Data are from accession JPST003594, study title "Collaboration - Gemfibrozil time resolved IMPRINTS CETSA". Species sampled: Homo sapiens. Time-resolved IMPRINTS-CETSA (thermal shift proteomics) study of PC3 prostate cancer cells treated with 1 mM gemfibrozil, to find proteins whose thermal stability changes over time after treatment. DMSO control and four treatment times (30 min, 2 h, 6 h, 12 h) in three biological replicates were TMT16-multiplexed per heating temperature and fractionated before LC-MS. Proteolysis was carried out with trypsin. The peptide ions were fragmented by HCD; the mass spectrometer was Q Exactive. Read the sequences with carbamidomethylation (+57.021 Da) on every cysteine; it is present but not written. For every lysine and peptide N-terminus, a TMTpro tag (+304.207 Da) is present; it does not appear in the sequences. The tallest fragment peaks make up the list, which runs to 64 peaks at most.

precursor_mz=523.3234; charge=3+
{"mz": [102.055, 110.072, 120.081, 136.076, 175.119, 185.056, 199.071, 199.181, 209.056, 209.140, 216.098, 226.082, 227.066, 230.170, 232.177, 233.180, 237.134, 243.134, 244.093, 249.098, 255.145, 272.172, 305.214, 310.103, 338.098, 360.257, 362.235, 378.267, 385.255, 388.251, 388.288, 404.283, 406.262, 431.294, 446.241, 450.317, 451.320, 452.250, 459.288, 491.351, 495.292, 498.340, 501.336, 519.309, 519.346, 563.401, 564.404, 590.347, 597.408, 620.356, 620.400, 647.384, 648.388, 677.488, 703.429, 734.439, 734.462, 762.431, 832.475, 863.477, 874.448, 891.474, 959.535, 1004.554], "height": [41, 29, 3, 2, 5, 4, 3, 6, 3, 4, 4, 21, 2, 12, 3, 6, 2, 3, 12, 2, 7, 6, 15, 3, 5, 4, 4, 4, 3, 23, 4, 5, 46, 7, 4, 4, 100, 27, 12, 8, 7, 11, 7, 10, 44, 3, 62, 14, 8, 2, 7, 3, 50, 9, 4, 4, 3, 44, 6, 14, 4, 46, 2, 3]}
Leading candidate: TIENELIK [0.99]
Elemental formula: C58[13C]14H124N12[15N]4O21
Calculated monoisotopic mass: 1566.9478 Da
Mass error: +0.4 ppm
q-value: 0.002
Precursor neutral mass: 1566.948 Da
Specificity: one end was not made by the enzyme
What each peak is:
102.055: Imm-E
216.098: int EN-CO
226.082: int EN-H2O
243.134: int IE
244.093: int EN
305.214: tag ion
378.267: a1
406.262: b1
451.320: y1
491.351: a2
501.336: b2-H2O
519.346: b2
564.404: y2
620.400: a3
648.388: b3
677.488: y3
734.439: a4
762.431: b4
863.477: a5
874.448: b5-NH3
891.474: b5
1004.554: b6